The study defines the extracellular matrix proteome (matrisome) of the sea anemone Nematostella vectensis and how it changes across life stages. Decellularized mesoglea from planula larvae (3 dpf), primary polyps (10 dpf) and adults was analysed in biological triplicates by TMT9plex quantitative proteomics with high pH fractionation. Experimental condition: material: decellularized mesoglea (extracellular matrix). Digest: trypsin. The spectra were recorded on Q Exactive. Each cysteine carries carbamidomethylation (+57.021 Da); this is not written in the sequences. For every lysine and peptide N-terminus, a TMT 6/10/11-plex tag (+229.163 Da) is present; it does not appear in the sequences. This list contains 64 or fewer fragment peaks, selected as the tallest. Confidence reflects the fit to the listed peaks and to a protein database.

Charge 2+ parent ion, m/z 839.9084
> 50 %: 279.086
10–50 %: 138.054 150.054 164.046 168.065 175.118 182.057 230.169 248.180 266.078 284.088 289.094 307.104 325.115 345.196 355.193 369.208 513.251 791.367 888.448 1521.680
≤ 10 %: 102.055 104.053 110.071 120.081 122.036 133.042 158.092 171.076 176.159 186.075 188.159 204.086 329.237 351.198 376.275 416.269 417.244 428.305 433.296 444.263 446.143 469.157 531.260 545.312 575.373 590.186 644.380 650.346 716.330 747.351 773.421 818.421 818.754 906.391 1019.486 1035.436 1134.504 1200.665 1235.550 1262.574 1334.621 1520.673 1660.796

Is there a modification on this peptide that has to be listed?
No, none to report.

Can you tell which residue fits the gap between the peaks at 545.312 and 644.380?
A gap of 99.068 fits valine (V), residue mass 99.068.

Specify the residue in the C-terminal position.
Arginine (R)

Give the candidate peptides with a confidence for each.
DVTVEDMNELER (firm)

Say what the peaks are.
230.17: tag ion, 175.12: y(1), 345.20: b(1), 791.37: y(6), 888.45: b(6), 1334.62: y(11), 1235.55: y(10), 644.38: b(4), 545.31: b(3), 444.26: b(2), 1262.57: b(9), 417.24: y(3), 773.42: b(5), 416.27: a(2), 1035.44: y(8), 906.39: y(7), 1134.50: y(9), 1019.49: b(7), 104.05: imm(M), 158.09: y(1)-NH3, 102.06: imm(E)

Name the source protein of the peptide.
Cyclin-like domain-containing protein (NEMVEDRAFT_v1g81999, A7RI00), residues 152 to 163.

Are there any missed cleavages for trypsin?
No missed cleavages.

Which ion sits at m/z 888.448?
The signal at m/z 888.448 is annotated b(6): the first 6 residues (DVTVED), charge 1+.